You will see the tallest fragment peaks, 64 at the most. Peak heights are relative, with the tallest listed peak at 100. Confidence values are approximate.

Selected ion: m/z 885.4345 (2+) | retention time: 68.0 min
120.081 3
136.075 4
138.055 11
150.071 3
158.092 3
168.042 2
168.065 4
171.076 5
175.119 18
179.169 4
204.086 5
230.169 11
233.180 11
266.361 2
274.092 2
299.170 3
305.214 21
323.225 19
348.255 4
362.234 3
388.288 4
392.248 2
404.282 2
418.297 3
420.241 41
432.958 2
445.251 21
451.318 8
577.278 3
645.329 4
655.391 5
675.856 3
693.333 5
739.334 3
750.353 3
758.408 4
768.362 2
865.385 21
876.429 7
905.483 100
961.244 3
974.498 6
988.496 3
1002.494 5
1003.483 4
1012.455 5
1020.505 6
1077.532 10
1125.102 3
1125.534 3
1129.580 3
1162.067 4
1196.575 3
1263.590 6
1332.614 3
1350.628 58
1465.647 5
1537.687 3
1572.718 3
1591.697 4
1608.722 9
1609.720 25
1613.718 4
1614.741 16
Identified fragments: y1 (175.119); y5 (445.251); y7 (645.329); y8 (758.408); y9 (905.483); y10 (1020.505); y11 (1077.532); y13 (1263.590); y14 (1350.628); b1 (420.241); b4 (693.333); b5 (750.353); b6 (865.385); b7 (1012.455); b8 (1125.534); b9 (1196.575); y1-17 (158.092); y10-18 (1002.494); y10-17 (1003.483); y14-18 (1332.614); a1 (392.248); prec-18^2+ (876.429); imm F (120.081); whole tag (305.214)
Candidates: {"(tmtpro)-DSGEGDFLAEGGGVR": "confident"}
Modified residues: a TMTpro tag on the N-terminus; Molecular formula: C68[13C]7H117N19[15N]2O28; From protein: Fibrinogen alpha chain (FGA, P02671); Residues: 21-35; Species: Homo sapiens; Peptide ends: one end was not made by the enzyme; Order not fixed by the main ion series: G3-E4, G11-V14

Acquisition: organism=Homo sapiens. The proteins had been digested by trypsin. Instrument: Orbitrap Exploris 480; fragmentation: HCD.